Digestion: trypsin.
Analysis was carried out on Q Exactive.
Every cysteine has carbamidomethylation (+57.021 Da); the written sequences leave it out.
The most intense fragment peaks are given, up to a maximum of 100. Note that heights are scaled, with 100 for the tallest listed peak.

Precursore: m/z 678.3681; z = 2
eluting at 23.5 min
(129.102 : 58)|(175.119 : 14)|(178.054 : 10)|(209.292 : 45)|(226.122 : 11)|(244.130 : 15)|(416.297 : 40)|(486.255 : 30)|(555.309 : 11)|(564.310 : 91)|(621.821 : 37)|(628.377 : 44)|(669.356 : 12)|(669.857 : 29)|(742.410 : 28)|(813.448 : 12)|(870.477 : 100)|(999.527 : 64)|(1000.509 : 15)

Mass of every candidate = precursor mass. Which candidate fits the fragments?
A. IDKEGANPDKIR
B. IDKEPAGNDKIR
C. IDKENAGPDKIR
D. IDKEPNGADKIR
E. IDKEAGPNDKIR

Candidate A. How many b and y ions does each candidate match? 10 for A, 7 for B, 8 for C, 7 for D and 8 for E.

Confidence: 0.99
Ion assignments: 175.119 y1 | 244.130 internal-DK | 416.297 y3 | 486.255 b4 | 555.309 y10-H2O++ | 564.310 y10++ | 621.821 y11++ | 628.377 y5 | 669.356 prec-H2O++ | 669.857 prec-NH3++ | 742.410 y6 | 813.448 y7 | 870.477 y8 | 999.527 y9